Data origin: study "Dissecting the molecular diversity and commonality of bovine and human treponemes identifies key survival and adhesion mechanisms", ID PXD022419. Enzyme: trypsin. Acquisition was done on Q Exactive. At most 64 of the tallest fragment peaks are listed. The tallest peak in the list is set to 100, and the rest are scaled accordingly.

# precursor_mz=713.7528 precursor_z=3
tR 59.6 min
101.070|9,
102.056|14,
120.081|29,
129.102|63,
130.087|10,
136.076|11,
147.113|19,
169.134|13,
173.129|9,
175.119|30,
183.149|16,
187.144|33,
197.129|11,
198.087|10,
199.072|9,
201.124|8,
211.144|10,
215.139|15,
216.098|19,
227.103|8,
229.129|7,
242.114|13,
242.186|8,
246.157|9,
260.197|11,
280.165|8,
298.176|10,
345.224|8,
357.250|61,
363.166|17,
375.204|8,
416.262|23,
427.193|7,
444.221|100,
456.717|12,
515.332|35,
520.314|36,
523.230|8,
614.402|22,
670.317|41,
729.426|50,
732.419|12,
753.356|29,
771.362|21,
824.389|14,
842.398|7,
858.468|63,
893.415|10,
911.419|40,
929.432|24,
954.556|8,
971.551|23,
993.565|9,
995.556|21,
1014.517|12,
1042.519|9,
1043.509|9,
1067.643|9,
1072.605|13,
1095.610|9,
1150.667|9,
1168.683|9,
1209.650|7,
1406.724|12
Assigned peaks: Imm-E = 102.056; y1 = 175.119; b4-NH3++ = 211.144; y2-NH3 = 229.129; b2 = 242.186; y2 = 246.157; int. PVT-H2O = 280.165; int. PVT = 298.176; y3 = 345.224; y4 = 416.262; y5 = 515.332; y6 = 614.402; y7 = 729.426; y8 = 858.468; b10 = 954.556; y9 = 971.551; b11 = 1067.643; y10 = 1072.605; b12-H2O = 1150.667; b12 = 1168.683
Possible peptides:
* IKPVTITGSGLTIEDVVAVAR [99%]
Elemental formula: C95H167N25O30
Calculated monoisotopic mass: 2138.2311 Da
Precursor mass error: +2.6 ppm
Explained intensity: 30%
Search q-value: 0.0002
From protein: Histidine ammonia-lyase (hutH, S6A4L1)
Location: 3-23
Neutral mass: 2138.237 Da
Further peaks fit a co-eluting peptide: RTADPETASLVTNFIYPLK [z=3] - y1 = 147.113; y2 = 260.197; y3 = 357.250; b4 = 444.221; y4 = 520.314; b6 = 670.317; b7 = 771.362; b8 = 842.398; b9 = 929.432; y8 = 995.556; b10 = 1042.519